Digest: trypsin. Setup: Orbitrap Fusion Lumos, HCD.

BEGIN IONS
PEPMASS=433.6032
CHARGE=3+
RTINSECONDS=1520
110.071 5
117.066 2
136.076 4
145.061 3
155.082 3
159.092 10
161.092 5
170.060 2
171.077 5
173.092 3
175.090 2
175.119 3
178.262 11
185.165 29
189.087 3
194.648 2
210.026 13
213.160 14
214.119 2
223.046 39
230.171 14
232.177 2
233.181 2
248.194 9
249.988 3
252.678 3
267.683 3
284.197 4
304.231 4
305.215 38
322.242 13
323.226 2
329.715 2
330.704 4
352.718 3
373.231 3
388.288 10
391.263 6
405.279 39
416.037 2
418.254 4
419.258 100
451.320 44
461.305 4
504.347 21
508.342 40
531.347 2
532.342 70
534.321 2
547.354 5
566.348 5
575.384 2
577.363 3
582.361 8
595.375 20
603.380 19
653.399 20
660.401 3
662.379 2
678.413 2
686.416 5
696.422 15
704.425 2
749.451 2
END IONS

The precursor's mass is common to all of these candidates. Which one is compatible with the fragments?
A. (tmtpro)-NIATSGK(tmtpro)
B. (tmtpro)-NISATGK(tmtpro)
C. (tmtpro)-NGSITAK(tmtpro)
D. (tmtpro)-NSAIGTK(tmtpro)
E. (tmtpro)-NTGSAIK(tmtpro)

Answer: A
Compare the matched b and y ions: 8 for A, 4 for B, 2 for C, 2 for D and 2 for E.

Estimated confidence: 0.99
Fragment ions: 117.066: internal-SG-CO; 145.061: internal-SG; 155.082: internal-AT-H2O; 161.092: internal-TS-CO; 171.077: internal-TS-H2O; 173.092: internal-AT; 189.087: internal-TS; 305.215: tag ion; 391.263: a1; 419.258: b1; 451.320: y1; 504.347: a2; 508.342: y2; 532.342: b2; 575.384: a3; 577.363: y3-H2O; 595.375: y3; 603.380: b3; 678.413: y4-H2O; 686.416: b4-H2O; 696.422: y4; 704.425: b4; 749.451: y5-H2O